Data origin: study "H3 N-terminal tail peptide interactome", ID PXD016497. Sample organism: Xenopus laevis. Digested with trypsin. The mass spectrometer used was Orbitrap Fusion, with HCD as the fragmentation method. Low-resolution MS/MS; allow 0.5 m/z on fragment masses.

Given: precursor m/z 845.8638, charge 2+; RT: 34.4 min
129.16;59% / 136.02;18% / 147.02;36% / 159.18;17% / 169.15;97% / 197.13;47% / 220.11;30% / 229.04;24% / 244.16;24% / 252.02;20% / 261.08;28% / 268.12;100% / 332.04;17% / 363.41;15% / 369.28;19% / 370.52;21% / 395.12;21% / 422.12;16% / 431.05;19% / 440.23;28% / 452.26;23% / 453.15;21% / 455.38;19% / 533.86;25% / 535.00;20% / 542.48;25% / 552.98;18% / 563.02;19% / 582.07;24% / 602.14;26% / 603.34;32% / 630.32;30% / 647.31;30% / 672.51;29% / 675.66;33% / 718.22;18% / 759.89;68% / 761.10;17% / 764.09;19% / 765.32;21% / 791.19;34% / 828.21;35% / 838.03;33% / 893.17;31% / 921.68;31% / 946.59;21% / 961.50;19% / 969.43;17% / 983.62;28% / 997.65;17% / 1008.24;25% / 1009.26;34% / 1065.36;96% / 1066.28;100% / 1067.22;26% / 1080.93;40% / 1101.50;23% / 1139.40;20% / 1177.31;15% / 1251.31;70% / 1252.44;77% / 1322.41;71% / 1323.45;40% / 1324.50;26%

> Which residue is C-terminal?
K, lysine.

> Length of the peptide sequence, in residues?
Number of residues: 17.

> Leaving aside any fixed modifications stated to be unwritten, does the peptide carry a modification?
No modification to report.

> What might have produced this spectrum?
ATPVAWGDEDDDSAGGK (prob. 99%)

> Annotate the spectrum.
[(147.02, "y1"), (252.02, "b3-H2O"), (261.08, "y3"), (332.04, "y4"), (422.12, "b5-H2O"), (440.23, "b5"), (759.89, "y15^2+"), (764.09, "y8"), (893.17, "y9"), (1008.24, "y10"), (1065.36, "y11"), (1139.40, "b11-H2O"), (1251.31, "y12"), (1322.41, "y13"), (1323.45, "y13 13C")]

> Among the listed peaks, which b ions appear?
b5.

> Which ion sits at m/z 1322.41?
Peak m/z 1322.41 -> y13: the last 13 residues (AWGDEDDDSAGGK), charge 1+.